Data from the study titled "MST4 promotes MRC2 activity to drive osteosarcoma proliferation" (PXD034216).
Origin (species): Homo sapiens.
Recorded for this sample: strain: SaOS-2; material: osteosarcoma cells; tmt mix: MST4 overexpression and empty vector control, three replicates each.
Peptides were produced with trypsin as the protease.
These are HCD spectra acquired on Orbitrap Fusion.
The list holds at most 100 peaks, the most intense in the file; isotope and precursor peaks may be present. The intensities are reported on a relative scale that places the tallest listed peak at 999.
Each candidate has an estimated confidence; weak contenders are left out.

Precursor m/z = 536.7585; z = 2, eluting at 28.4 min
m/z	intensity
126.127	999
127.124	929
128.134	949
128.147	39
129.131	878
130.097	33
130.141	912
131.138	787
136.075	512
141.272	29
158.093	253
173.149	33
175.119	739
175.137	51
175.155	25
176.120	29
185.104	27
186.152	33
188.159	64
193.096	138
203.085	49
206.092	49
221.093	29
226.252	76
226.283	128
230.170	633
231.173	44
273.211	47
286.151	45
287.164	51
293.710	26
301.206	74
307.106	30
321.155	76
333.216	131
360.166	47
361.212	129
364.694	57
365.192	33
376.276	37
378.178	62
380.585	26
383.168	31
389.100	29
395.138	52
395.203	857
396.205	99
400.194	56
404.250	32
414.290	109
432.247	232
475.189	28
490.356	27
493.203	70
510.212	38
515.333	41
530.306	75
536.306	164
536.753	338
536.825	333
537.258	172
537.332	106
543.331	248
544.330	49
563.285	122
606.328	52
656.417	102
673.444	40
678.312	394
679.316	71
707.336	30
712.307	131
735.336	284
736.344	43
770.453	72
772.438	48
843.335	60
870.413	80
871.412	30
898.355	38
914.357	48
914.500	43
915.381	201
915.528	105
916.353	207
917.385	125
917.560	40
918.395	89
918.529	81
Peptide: [+229.1629]-MAMDGYR (almost certain, 99%)
Mods: a TMT 6/10/11-plex tag on the N-terminus | Molecular formula: C42[13C]4H74N11[15N]O13S2 | Matched intensity: 71% | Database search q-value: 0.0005 | Protein match: General transcription factor 3C polypeptide 3 (GTF3C3, Q9Y5Q9) | Protein positions: 269-275 | Protein's organism: Homo sapiens | Measured neutral mass: 1071.502 Da | Residues the ladder does not order: none
Annotated peaks:
ion	m/z
tag reporter	126.13
tag reporter	127.12
tag reporter	128.13
tag reporter	129.13
tag reporter	130.14
tag reporter	131.14
immonium Y	136.08
y1-NH3	158.09
y1	175.12
y1 isotope	176.12
GY-CO internal	193.10
AM internal	203.09
GY internal	221.09
tag ion	230.17
tag ion isotope	231.17
y2-NH3	321.16
a1	333.22
b1	361.21
y3-NH3	378.18
y3	395.20
y3 isotope	396.21
a2	404.25
b2	432.25
y4-NH3	493.20
b3	563.29
b4	678.31
b4 isotope	679.32
a5	707.34
y6	712.31
b5	735.34
b5 isotope	736.34